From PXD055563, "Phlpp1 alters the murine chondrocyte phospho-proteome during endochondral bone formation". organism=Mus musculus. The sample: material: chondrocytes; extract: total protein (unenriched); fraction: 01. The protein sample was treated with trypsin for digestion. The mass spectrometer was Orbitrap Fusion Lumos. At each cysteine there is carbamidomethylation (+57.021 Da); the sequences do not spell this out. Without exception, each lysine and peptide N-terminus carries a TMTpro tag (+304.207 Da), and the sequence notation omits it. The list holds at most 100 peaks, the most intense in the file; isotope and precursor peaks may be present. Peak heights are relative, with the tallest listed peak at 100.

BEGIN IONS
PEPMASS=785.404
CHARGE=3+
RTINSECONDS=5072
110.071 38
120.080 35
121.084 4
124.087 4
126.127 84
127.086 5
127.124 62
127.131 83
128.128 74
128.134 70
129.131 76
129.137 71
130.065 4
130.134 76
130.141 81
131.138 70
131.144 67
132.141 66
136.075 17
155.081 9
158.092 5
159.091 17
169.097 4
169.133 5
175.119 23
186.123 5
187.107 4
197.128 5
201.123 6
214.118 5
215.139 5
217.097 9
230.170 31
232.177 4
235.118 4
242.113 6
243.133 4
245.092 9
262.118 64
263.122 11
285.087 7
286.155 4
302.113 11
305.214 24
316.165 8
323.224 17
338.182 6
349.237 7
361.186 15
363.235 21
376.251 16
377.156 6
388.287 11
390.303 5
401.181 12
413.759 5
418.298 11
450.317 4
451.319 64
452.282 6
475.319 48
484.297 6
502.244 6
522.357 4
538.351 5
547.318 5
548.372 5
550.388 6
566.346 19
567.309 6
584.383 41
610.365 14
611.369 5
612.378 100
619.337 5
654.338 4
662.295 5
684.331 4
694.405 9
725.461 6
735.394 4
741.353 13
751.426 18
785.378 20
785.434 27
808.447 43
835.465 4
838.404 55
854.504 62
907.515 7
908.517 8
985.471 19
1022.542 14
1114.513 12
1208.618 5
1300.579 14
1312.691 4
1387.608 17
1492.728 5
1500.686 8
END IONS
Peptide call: LGHLEISGEEFPGSSATYR
Chance of being right: 0.99
Mods: only the fixed ones; Elemental formula: C98[13C]7H161N25[15N]2O34; Calculated monoisotopic mass: 2353.1875 Da; Cleavages seen: 14 of 18; Organism: Mus musculus; Observed mass: 2353.190 Da; Order not fixed by the main ion series: G8-E9, S14-T17
Peak labels: 110.071 = immonium H, 120.080 = immonium F, 121.084 = immonium F isotope, 126.127 = reporter, 127.086 = PG-CO internal, 127.124 = reporter, 127.131 = reporter, 128.128 = reporter, 128.134 = reporter, 129.131 = reporter, 129.137 = reporter, 130.134 = reporter, 130.141 = reporter, 131.138 = reporter, 131.144 = reporter, 132.141 = reporter, 136.075 = immonium Y, 155.081 = PG internal, 158.092 = y1-NH3, 175.119 = y1, 201.123 = IS internal, 215.139 = LE-CO internal, 242.113 = PGS internal, 243.133 = LE internal, 305.214 = whole tag, 338.182 = y2, 363.235 = b4 2+, 390.303 = a1, 418.298 = b1, 475.319 = b2, 484.297 = b6 2+, 547.318 = b8-H2O 2+, 584.383 = a3, 612.378 = b3, 684.331 = y6, 725.461 = b4, 741.353 = y7, 838.404 = y8, 854.504 = b5, 985.471 = y9, 1114.513 = y10, 1300.579 = y12, 1387.608 = y13, 1500.686 = y14